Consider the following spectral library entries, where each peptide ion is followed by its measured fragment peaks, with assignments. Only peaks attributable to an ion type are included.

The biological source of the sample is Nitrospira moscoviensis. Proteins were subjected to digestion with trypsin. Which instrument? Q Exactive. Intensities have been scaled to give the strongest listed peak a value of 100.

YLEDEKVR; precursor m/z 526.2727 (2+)
84.04=6 (E-H2O immonium)
84.08=14 (K-NH3 immonium)
86.10=51 (L/I immonium)
88.04=6 (D immonium)
102.06=18 (E immonium)
112.09=9 (R-NH3 immonium)
136.08=100 (Y immonium)
158.09=7 (y1-NH3)
175.12=30 (y1)
249.16=69 (a2)
277.15=11 (b2)
379.19=7 (y6-H2O(2+))
444.74=8 (y7(2+))
531.32=21 (y4)
646.35=24 (y5)
757.38=8 (y6-H2O)
775.39=36 (y6)
888.46=12 (y7)
Certainty: 99%

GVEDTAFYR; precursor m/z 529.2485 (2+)
74.06=3 (T immonium)
84.04=10 (E-H2O immonium)
88.04=2 (D immonium)
102.05=17 (E immonium)
112.09=2 (R-NH3 immonium)
120.08=22 (F immonium)
129.10=50 (a2)
129.11=2 (R immonium)
136.08=100 (Y immonium)
157.10=11 (b2)
158.09=3 (y1-NH3)
173.09=2 (internal-TA)
175.12=26 (y1)
199.07=2 (internal-DT-H2O)
201.12=2 (internal-VE-CO)
217.08=2 (internal-DT)
227.07=2 (internal-ED-H2O)
229.12=3 (internal-VE)
245.08=3 (internal-ED)
321.15=7 (y2-NH3)
338.18=6 (y2)
485.25=6 (y3)
556.29=5 (y4)
657.33=8 (y5)
772.35=5 (y6)
883.39=2 (b8)
901.40=7 (y7)
Certainty: 99%

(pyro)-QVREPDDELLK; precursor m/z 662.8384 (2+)
102.05=17 (E immonium)
129.10=52 (y1-H2O)
130.09=41 (y1-NH3)
147.11=83 (y1)
183.11=6 (a2)
242.18=7 (y2-H2O)
260.20=40 (y2)
496.25=11 (b4)
502.32=8 (y4)
708.33=38 (b6)
823.36=69 (b7)
952.40=100 (b8)
1065.48=46 (b9)
Certainty: 99%

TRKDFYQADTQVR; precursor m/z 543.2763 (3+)
120.08=44 (F immonium)
136.08=100 (Y immonium)
175.12=46 (y1)
501.27=21 (b4)
503.29=35 (y4)
618.32=34 (y5)
689.36=49 (y6)
817.42=14 (y7)
Certainty: 99%